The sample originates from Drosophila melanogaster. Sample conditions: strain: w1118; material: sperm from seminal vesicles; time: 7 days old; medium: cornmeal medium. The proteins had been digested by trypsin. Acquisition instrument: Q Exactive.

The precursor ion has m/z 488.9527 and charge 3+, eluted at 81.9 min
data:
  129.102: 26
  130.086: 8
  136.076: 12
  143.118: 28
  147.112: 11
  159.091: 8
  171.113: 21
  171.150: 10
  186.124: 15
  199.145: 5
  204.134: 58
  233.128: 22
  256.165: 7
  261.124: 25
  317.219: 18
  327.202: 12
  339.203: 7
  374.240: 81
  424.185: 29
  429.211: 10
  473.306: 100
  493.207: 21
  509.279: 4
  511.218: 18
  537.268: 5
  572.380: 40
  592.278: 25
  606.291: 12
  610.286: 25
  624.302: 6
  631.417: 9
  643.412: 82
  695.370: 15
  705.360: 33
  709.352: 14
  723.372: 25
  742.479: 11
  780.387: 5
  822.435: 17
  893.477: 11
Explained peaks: 147.112 (y1), 204.134 (y2), 317.219 (y3), 374.240 (y4), 473.306 (y5), 572.380 (y6), 643.412 (y7), 742.479 (y8), 537.268 (b4), 624.302 (b5), 723.372 (b6), 822.435 (b7), 893.477 (b8), 129.102 (y1-H2O), 130.086 (y1-NH3), 186.124 (y2-H2O), 606.291 (b5-H2O), 705.360 (b6-H2O), 143.118 (internal VA-CO), 171.113 (internal VA), 171.150 (internal VV-CO), 199.145 (internal VV), 233.128 (internal PY-CO), 256.165 (internal VVG), 261.124 (internal PY), 327.202 (internal AVVG), 424.185 (internal PYY), 511.218 (internal PYYS), 610.286 (internal PYYSV), 709.352 (internal PYYSVV), 136.076 (Y immonium)
Shortlist:
1. IPYYSVVAVVGLGK (near certain)
Elemental formula: C71H113N15O18; Calculated monoisotopic mass: 1463.8388 Da; Precursor mass error: -1.7 ppm; Matched intensity: 88%; Bond coverage: 10 of 13; Species: Drosophila melanogaster; Observed mass: 1463.836 Da